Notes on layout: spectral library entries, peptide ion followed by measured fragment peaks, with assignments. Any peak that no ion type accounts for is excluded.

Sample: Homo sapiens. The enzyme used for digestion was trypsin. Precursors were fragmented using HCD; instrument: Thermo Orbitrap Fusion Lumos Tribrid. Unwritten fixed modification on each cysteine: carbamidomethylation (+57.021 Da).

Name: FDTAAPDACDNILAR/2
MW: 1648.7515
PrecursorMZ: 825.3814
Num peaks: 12
120.081 40 immonium F
175.119 26 y1
263.102 47 b2
284.123 15 int APD
346.141 35 b3-H2O
364.150 22 b3
572.770 17 y10++
586.370 44 y5
861.416 24 y7
932.458 57 y8
1047.483 19 y9
1144.544 100 y10
Reliability: very strong

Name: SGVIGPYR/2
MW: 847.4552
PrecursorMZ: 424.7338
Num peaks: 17
86.096 100 immonium L/I
117.066 11 a2
127.086 17 int GP-CO
136.075 20 immonium Y
145.060 14 b2
155.081 12 int GP
158.092 9 y1-NH3
175.118 46 y1
244.129 21 b3
318.143 5 int GPY
321.155 10 y2-NH3
418.208 17 y3-NH3
435.234 19 y3
475.230 23 y4-NH3
492.256 89 y4
588.312 6 y5-NH3
605.340 52 y5
Reliability: very strong

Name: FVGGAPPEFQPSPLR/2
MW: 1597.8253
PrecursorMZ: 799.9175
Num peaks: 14
120.080 50 immonium F
175.118 22 y1
219.148 43 a2
227.103 14 int PE
247.142 9 b2
535.789 18 y9++
569.341 40 y5
584.311 100 y10++
697.398 11 y6
844.466 24 y7
973.503 10 y8
1070.563 37 y9
1167.614 63 y10
1352.698 16 y13
Reliability: very strong

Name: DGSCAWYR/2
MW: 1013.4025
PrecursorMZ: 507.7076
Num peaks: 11
88.039 32 a1
133.042 48 immonium C(cam)
136.075 40 immonium Y
145.060 35 a2
173.055 43 b2
175.118 62 y1
321.154 24 y2-NH3
338.181 47 y2
524.260 74 y3
595.298 100 y4
755.327 48 y5
Reliability: very strong